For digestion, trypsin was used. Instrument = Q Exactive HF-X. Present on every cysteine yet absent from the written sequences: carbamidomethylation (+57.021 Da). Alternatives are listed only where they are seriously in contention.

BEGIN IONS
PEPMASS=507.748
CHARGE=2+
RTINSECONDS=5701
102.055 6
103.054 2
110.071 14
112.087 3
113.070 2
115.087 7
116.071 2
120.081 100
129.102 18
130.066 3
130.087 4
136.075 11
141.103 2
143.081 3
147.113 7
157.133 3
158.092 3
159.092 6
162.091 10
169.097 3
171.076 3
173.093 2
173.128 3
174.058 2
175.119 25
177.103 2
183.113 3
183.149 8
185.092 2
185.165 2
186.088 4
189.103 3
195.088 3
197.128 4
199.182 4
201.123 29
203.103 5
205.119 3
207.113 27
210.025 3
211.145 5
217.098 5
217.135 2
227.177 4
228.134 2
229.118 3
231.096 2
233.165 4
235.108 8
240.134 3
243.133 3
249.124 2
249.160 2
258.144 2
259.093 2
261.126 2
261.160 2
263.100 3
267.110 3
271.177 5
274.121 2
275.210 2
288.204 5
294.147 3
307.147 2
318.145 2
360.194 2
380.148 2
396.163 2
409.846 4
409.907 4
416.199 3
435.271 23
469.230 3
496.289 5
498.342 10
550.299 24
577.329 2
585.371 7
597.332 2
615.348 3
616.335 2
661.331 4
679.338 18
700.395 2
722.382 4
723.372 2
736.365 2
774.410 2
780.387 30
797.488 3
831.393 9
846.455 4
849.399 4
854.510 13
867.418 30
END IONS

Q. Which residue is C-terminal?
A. Arginine [R].

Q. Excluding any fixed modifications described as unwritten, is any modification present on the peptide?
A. Modifications to report: none.

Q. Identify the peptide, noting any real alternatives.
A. FSTEDFLR, 0.99

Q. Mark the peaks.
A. 175.119 [y1], 288.204 [y2], 435.271 [y3], 550.299 [y4], 679.338 [y5], 780.387 [y6], 867.418 [y7], 235.108 [b2], 158.092 [y1-NH3], 271.177 [y2-NH3], 661.331 [y5-H2O], 849.399 [y7-H2O], 217.098 [b2-H2O], 318.145 [b3-H2O], 207.113 [a2], 203.103 [internal TE-CO], 231.096 [internal TE], 233.165 [internal FL-CO], 261.160 [internal FL], 263.100 [internal DF], 102.055 [imm. E], 112.087 [imm. R-NH3], 120.081 [imm. F]

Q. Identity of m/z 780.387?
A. The ion y6 accounts for m/z 780.387: the last 6 residues (TEDFLR), charge 1+.

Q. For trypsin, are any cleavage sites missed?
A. The peptide contains none.

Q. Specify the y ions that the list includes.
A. y1, y2, y3, y4, y5, y6 and y7.